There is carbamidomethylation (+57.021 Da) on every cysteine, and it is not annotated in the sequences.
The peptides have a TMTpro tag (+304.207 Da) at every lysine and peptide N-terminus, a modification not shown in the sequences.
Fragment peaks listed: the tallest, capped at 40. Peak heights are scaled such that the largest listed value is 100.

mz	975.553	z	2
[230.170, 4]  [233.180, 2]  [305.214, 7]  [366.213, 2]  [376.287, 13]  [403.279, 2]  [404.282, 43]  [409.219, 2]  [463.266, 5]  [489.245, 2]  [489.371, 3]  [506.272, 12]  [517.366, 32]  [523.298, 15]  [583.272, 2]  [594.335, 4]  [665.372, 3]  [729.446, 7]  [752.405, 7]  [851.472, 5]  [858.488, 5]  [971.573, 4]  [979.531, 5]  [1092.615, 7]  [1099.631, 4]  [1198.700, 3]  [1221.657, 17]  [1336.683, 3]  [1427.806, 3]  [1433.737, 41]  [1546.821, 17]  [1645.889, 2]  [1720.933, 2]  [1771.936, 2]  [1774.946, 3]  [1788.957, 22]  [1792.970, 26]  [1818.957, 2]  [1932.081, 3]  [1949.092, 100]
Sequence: VLPDELQVSAAPPGPR (0.99)
Modifications: only the fixed ones
Formula: C81[13C]7H145N21[15N]2O26
Theoretical neutral mass: 1949.0907 Da
Cleavages seen: 11 of 15
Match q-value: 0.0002
Annotated peaks:
305.214  tag ion
376.287  a1
404.282  b1
409.219  y4-NH3
489.371  a2
506.272  y5-NH3
517.366  b2
523.298  y5
583.272  internal-PDELQ
594.335  y6
665.372  y7
729.446  b4
752.405  y8
851.472  y9
858.488  b5
971.573  b6
979.531  y10
1092.615  y11
1099.631  b7
1198.700  b8
1221.657  y12
1336.683  y13
1427.806  b11
1433.737  y14
1546.821  y15

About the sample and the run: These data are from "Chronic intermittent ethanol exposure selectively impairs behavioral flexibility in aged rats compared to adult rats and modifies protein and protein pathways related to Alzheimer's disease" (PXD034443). Sample source (organism): Rattus norvegicus. Digestion: trypsin. Acquired on Q Exactive HF.